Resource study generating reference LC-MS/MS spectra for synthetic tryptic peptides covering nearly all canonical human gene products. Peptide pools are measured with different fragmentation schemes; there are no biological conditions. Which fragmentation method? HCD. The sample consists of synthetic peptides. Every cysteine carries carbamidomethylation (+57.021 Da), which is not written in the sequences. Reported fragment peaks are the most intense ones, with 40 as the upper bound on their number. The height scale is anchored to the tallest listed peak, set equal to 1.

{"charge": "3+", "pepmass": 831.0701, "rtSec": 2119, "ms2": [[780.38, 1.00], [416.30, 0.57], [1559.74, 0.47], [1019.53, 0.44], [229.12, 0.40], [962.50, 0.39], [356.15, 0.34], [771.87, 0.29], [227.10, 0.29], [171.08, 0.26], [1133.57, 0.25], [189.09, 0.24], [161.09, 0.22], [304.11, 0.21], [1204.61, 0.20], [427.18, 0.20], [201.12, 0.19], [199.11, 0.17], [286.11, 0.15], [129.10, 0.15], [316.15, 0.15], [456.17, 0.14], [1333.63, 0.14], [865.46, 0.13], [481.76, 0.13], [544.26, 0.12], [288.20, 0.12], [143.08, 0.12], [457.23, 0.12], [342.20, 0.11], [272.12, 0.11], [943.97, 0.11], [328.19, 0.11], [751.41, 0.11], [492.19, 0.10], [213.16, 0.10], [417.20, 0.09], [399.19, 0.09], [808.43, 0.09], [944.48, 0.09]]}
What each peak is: 416.30 [y3 +LRK]; 751.41 [y6 +GYD]; 808.43 [y7 +G]; 865.46 [y8 +G]; 962.50 [y9 +P]; 481.76 [y9(2+)]; 1019.53 [y10 +G]; 1133.57 [y11 +N]; 1204.61 [y12 +A]; 1559.74 [y15 +PEE]; 780.38 [y15(2+)]; 943.97 [y18(2+) +VEV]; 189.09 [b2 +TS]; 492.19 [b5 +TSD]; 129.10 [y1-18]; 771.87 [y15-17(2+)]; 171.08 [b2-18]; 272.12 [b3-18]; 161.09 [a2]; 199.11 [internal-PE-28]; 201.12 [internal-DL-28]; 213.16 [internal-LV]; 227.10 [internal-PE]; 229.12 [internal-DL]; 286.11 [internal-TSD-18]; 304.11 [internal-TSD]; 316.15 [internal-SDL]; 328.19 [internal-DLV]; 342.20 [internal-LVE]; 356.15 [internal-PEE]; 417.20 [internal-TSDL]; 427.18 [internal-PEEA]; 457.23 [internal-DLVE]
Potential peptides:
- TSTSDLVEVPEEANGPGGGYDLRK 0.99
Formula: C105H167N29O41
Theoretical neutral mass: 2490.1874 Da
Precursor mass error: +0.4 ppm
Share of listed intensity explained: 90%
Cleavages seen: 12 of 23
Observed mass: 2490.188 Da
Residues the ladder does not order: T1-S2, T3-D5, V7-V9, P10-E12, G19-D21, L22-K24